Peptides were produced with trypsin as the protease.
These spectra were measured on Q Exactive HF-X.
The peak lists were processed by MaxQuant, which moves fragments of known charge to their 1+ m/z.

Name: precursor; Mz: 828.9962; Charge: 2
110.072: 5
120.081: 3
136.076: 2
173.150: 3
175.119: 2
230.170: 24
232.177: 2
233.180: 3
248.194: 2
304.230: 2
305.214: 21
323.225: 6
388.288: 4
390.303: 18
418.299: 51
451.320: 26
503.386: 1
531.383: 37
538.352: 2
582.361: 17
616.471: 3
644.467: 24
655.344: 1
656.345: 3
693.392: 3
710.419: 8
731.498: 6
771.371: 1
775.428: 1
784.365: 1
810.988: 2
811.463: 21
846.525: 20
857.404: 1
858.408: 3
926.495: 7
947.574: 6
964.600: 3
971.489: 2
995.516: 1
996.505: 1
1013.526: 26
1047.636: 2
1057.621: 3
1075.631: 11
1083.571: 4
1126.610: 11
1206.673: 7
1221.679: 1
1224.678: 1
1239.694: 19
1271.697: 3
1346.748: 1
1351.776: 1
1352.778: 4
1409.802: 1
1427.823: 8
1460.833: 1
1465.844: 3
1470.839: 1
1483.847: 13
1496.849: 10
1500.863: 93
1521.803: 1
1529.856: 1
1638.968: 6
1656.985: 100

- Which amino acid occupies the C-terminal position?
  K (lysine).

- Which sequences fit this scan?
  [TMTpro]-ILISDTQMK[TMTpro]
Estimated probability: 0.99
Runners-up: -

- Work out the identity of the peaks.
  {"305.214": "intact tag", "390.303": "a1", "418.299": "b1", "451.320": "y1", "503.386": "a2", "531.383": "b2", "582.361": "y2", "616.471": "a3", "644.467": "b3", "693.392": "y3-17", "710.419": "y3", "731.498": "b4", "811.463": "y4", "846.525": "b5", "926.495": "y5", "947.574": "b6", "995.516": "y6-18", "996.505": "y6-17", "1013.526": "y6", "1047.636": "a7", "1057.621": "b7-18", "1075.631": "b7", "1126.610": "y7", "1206.673": "b8", "1221.679": "y8-18", "1239.694": "y8", "1656.985": "precursor"}